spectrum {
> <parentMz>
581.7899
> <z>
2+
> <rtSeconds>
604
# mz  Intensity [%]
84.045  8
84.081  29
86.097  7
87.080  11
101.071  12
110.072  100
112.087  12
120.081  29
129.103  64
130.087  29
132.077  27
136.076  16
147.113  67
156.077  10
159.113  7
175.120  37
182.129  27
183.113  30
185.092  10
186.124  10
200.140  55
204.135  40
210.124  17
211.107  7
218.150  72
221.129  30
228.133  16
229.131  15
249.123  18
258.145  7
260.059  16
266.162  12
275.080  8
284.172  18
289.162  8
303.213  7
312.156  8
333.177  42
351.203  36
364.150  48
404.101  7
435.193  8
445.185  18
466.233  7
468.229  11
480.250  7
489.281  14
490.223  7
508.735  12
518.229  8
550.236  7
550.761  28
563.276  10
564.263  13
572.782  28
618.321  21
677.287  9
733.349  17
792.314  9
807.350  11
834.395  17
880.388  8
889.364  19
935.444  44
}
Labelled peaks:
Imm-E-H2O: 84.05
Imm-K-NH3: 84.08
a1: 101.07
Imm-R-NH3: 112.09
y1-H2O: 129.10
y1-NH3: 130.09
y1: 147.11
a2: 200.14
b2-H2O: 210.12
b2-NH3: 211.11
b2: 228.13
y2: 303.21
b3-NH3: 312.16
y8^2+: 468.23
y4: 489.28
b9^2+: 508.74
precursor-H2O^2+: 572.78
y5: 618.32
y6: 733.35
y7: 834.40
y8: 935.44
ID: QVTTDEGERK
Certainty: 99%
Also possible: none
Modified residues: none
Source protein: Ras-related protein rab-6.2 (rab-6.2, Q22782)
Position in protein: 132-141
Measured neutral mass: 1161.565 Da

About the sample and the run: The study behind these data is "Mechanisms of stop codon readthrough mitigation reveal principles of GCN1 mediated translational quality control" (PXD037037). Species listed for the study: Caenorhabditis elegans and Homo sapiens. Peptides were produced with trypsin as the protease. Fragmentation was carried out by HCD, with Q Exactive HF as the instrument.